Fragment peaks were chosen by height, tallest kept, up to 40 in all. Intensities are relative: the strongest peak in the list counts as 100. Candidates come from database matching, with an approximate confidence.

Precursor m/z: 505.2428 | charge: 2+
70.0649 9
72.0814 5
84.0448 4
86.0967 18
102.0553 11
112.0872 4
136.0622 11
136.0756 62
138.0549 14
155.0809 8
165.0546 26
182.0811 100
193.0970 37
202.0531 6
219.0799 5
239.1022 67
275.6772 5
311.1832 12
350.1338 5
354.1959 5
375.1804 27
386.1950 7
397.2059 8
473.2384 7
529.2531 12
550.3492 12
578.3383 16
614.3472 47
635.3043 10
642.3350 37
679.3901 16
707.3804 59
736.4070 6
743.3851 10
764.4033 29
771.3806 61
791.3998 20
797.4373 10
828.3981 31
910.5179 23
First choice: AM(+15.99)RPGLEGY
Estimated confidence: near certain, 99%
Mods: oxidation on M2
Calculated monoisotopic mass: 1008.4699 Da
Explained intensity: 79%
Bonds covered: 6 of 8
Source protein: DNA replication licensing factor MCM5 (MCM5, P33992)
Order not fixed by the main ion series: A1-M2, P4-G5
Explained peaks: [(70.06, "immonium P"), (84.04, "immonium E-H2O"), (86.10, "immonium L/I"), (102.06, "immonium E"), (112.09, "immonium R-NH3"), (136.08, "immonium Y"), (155.08, "b(2)-CH4SO"), (182.08, "y(1)"), (219.08, "b(2)"), (239.10, "y(2)"), (311.18, "b(3)-CH4SO"), (350.13, "y(3)-H2O"), (375.18, "b(3)"), (386.20, "b(7)^2"), (397.21, "PGLE internal"), (529.25, "b(5)"), (578.34, "b(6)-CH4SO"), (614.35, "a(6)"), (635.30, "y(6)"), (642.34, "b(6)"), (707.38, "b(7)-CH4SO"), (743.39, "a(7)"), (764.40, "b(8)-CH4SO"), (771.38, "b(7)"), (791.40, "y(7)"), (828.40, "b(8)")]

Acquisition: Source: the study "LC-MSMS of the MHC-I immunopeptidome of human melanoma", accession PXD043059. Organism: Homo sapiens. Sample details: extract: MHC class I immunoprecipitated peptides. Sample preparation did not include digestion with a protease. Acquired on orbitrap.